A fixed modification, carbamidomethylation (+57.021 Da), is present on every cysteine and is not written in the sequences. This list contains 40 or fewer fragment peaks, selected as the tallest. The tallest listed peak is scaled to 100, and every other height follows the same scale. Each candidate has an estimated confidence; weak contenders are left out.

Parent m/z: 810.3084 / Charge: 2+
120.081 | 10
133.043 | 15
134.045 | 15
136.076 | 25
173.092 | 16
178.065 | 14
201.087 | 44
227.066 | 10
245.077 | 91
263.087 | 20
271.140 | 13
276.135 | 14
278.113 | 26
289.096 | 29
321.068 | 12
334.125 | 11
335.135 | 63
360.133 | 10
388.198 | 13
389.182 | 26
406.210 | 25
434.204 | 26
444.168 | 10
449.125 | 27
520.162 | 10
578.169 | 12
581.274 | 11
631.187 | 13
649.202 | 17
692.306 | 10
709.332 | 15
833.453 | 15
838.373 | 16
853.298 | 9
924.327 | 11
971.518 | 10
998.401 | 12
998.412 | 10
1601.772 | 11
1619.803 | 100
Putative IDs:
* YNGVFQECCQAED: 99%
Molecular formula: C66H94N18O26S2
Intensity explained: 69%
Backbone bonds with an ion: 10 of 12
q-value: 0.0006
From protein: Albumin (ALB, P02769)
Protein positions: 184-196
Stretches of unproven order: Y1-N2, C9-Q10
Interpreted peaks: 120.08 = immonium F, 133.04 = immonium C(cam), 134.05 = y(1), 136.08 = immonium Y, 173.09 = AE-CO internal, 201.09 = AE internal, 245.08 = y(2)-H2O, 263.09 = y(2), 271.14 = NGV internal, 276.14 = FQ internal, 278.11 = b(2), 289.10 = CQ internal, 321.07 = CC internal, 334.13 = y(3), 335.14 = b(3), 360.13 = CQA internal, 406.21 = a(4), 434.20 = b(4), 444.17 = y(4)-H2O, 449.13 = CCQ internal, 520.16 = CCQA internal, 578.17 = QECC internal, 581.27 = b(5), 692.31 = b(6)-NH3, 709.33 = b(6), 838.37 = b(7), 998.40 = b(8)

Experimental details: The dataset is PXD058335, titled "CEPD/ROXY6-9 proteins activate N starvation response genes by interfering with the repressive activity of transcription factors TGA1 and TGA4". Sample organism: Arabidopsis thaliana. For digestion, trypsin was used. The instrument used was Q Exactive HF. The peak lists were processed by MaxQuant, which moves fragments of known charge to their 1+ m/z.